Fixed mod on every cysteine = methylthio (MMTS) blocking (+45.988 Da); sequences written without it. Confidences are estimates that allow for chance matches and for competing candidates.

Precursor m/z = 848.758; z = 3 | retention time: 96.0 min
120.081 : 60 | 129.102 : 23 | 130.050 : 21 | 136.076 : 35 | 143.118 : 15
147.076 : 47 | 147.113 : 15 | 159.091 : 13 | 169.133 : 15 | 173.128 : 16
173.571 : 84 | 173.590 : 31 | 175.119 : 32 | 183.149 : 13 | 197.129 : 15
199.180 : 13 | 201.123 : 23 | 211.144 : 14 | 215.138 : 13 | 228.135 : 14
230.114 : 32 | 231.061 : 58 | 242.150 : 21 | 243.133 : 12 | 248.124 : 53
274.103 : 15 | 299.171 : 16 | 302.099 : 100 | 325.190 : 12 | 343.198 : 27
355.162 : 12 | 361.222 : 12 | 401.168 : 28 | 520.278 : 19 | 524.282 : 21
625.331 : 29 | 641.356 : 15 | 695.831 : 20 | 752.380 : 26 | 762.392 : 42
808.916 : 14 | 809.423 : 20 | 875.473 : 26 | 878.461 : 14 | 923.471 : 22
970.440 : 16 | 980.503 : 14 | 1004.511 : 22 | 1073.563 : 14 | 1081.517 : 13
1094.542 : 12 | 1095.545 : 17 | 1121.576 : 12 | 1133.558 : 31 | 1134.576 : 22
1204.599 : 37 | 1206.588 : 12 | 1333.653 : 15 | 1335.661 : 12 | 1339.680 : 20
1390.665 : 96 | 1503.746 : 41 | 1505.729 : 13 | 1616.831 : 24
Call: DDAVANLTQLIGEAEELHTYSVR (prob. 99%)
Elemental formula: C109H174N30O40
Calculated monoisotopic mass: 2543.2504 Da
Bond coverage: 17 of 22
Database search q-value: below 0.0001
Source protein: AP-1 complex subunit gamma-like 2 (Ap1g2, O88512)
Precursor neutral mass: 2543.252 Da
Residues the ladder does not order: A5-L7, T8-Q9, S21-V22
Peak identities: b3 = 302.10 | y12 = 1390.67 | b2 = 231.06 | y6 = 762.39 | y13 = 1503.75 | y10 = 1204.60 | immonium Y = 136.08 | y1 = 175.12 | internal TQ = 230.11 | y9 = 1133.56 | y5 = 625.33 | b4 = 401.17 | internal LTQ = 343.20 | y13^2 = 752.38 | y7 = 875.47 | y14 = 1616.83 | y8 = 1004.51 | y16^2 = 923.47 | y4 = 524.28 | internal QL = 242.15 | y14^2 13C = 809.42 | y12^2 = 695.83 | internal ANL = 299.17 | a3 = 274.10 | y11 = 1333.65 | internal LT-18 = 197.13 | y14^2 = 808.92 | internal NL = 228.14 | internal LT = 215.14 | internal LTQ-18 = 325.19 | y3 = 361.22 | internal EL = 243.13

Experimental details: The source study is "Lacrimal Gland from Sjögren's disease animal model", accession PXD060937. Sample: Mus musculus. Recorded for this sample: material: lacrimal gland; strain: NOR/LtJ (NOD-derived); health: Sjögren's disease model (dry eye); time: 38 weeks of age; extract: urea lysate, S-Trap tryptic digest. Proteolytic enzyme: trypsin. Instrument: Orbitrap Fusion ETD (fragmentation by HCD).